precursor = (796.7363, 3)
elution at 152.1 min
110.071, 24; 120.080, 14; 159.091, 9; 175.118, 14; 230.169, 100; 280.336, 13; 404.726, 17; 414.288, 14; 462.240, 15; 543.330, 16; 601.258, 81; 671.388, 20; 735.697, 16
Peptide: (tmt)-ALEQHDC(mmts)EIAQEIQEK(tmt) - 0.90
Mods: a TMT 6/10/11-plex tag on the N-terminus, methylthio (MMTS) blocking on C7 and a TMT 6/10/11-plex tag on K16; Theoretical neutral mass: 2387.1867 Da; Precursor error: +0.2 ppm; Explained intensity: 81%; Bond coverage: 6 of 15; Measured neutral mass: 2387.187 Da; Order not shown by the fragments: A1-L2, C7-E8, I9-K16
Identified fragments: b2 +(tmt)-AL at 414.288; b3 +E at 543.330; b4 +Q at 671.388; b5++ +H at 404.726; b6++ +D at 462.240; b8++ +C(mmts)E at 601.258; H immonium at 110.071; whole tag at 230.169

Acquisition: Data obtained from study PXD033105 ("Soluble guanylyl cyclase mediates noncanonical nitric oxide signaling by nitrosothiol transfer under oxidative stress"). Species listed for the study: Mus musculus and Rattus norvegicus. The study asks how soluble guanylyl cyclase (GC1) alpha subunit transfers nitrosothiols to other proteins (transnitrosation) under oxidative stress, including to oxidized thioredoxin 1 and RhoA. Cysteine S-nitrosation targets were identified by TMT-labelled quantitative proteomics with biotin-switch enrichment of modified peptides. Protease for the digest: trypsin. Instrument used: Q Exactive HF.